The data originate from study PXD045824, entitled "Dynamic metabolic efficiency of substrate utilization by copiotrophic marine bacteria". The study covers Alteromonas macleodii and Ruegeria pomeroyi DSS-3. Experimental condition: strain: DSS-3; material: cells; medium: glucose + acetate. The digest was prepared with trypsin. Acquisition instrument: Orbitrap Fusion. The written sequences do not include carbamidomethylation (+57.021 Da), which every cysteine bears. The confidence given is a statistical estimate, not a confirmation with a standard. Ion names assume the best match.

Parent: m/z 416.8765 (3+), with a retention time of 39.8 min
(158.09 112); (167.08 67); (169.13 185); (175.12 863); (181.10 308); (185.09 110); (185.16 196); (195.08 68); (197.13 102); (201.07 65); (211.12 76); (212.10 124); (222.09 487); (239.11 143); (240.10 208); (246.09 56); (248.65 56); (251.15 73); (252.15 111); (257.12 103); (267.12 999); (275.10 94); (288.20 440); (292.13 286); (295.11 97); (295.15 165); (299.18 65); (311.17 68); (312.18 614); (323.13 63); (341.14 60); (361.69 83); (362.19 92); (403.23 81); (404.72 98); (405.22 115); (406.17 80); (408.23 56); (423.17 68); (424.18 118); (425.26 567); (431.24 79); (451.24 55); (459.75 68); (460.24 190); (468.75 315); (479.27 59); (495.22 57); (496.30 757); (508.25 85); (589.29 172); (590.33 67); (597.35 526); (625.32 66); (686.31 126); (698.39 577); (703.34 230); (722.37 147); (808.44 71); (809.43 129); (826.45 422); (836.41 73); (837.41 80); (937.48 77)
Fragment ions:
m/z 175.12: y1 +R
m/z 312.18: y2 +H
m/z 425.26: y3 +L
m/z 496.30: y4 +A
m/z 248.65: y4++
m/z 597.35: y5 +T
m/z 299.18: y5++
m/z 698.39: y6 +T
m/z 826.45: y7 +Q
m/z 295.11: b2 +MY
m/z 423.17: b3 +Q
m/z 158.09: y1-NH3
m/z 295.15: y2-NH3
m/z 408.23: y3-NH3
m/z 479.27: y4-NH3
m/z 808.44: y7-H2O
m/z 809.43: y7-NH3
m/z 404.72: y7-H2O++
m/z 405.22: y7-NH3++
m/z 937.48: y8-NH3
m/z 468.75: y8-H2O++
m/z 267.12: a2
m/z 251.15: int. LH
m/z 257.12: int. QQ
m/z 292.13: int. YQ
Shortlist:
1) MYQQTTALHR: very high
Calculated monoisotopic mass: 1247.6081 Da
Error: -0.3 ppm
Matched intensity: 59%
Backbone bonds with an ion: 8 of 9
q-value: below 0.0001
From protein: Transcriptional regulator, GntR family (SPO2543, Q5LQE7)
Residues the ladder does not order: M1-Y2
Probably mixed in: VIPVNPGHAGQR [z=3] - y4 431.24, y6 625.32, y7 722.37, y8 836.41